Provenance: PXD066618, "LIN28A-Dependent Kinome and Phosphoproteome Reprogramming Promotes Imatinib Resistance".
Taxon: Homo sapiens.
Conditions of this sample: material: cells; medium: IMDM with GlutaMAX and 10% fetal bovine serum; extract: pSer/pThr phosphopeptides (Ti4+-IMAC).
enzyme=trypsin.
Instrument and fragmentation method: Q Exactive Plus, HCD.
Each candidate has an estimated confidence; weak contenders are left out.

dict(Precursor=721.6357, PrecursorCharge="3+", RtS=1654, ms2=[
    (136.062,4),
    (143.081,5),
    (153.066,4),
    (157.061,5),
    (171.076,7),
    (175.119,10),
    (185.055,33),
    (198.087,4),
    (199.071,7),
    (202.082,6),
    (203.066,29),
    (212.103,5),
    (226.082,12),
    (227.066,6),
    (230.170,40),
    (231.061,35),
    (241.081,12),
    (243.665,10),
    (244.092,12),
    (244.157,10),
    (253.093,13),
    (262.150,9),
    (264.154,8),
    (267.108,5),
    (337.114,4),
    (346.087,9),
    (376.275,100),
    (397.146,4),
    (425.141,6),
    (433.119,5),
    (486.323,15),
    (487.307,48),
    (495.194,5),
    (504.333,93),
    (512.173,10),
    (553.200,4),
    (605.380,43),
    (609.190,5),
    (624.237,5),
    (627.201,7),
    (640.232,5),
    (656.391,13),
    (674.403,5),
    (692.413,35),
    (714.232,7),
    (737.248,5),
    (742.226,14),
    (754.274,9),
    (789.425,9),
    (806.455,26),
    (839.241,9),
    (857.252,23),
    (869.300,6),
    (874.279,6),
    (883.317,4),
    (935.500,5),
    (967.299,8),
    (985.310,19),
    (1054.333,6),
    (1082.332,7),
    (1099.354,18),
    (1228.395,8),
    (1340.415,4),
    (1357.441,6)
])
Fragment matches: {"y1 +K(+229.16)": 376.275, "y2 +Q": 504.333, "y3 +T": 605.380, "y4 +S": 692.413, "y5 +N": 806.455, "y6 +E": 935.500, "b2 +DD": 231.061, "b3 +D": 346.087, "b4 +S": 433.119, "b7 +GDH": 742.226, "b8 +D": 857.252, "b9 +Q": 985.310, "b10 +N": 1099.354, "b11 +E": 1228.395, "b12 +E": 1357.441, "y2-H2O": 486.323, "y2-NH3": 487.307, "y2-NH3²⁺": 244.157, "y4-H2O": 674.403, "y5-NH3": 789.425, "b8-H2O": 839.241, "b9-H2O": 967.299, "b10-NH3": 1082.332, "b12-NH3": 1340.415, "a2": 203.066, "a7": 714.232, "internal NS": 202.082, "internal DQ": 244.092, "internal DH": 253.093, "internal SGDH": 397.146, "internal GDHD": 425.141, "internal HDQN": 495.194, "whole tag": 230.170}
Best hit: DDDSGDHDQNEENSTQK(+229.16)
Confidence in the match: probable, 95%
Modifications: a TMT 6/10/11-plex tag on K17 | Precursor mass error: +0.8 ppm | Share of listed intensity explained: 74% | Cleavages seen: 13 of 16 | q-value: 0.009 | Protein: Eukaryotic translation initiation factor 4E type 2 (EIF4E2, O60573) | Position in protein: 10-26 | Protein's organism: Homo sapiens | Observed mass: 2161.885 Da | Order not shown by the fragments: G5-H7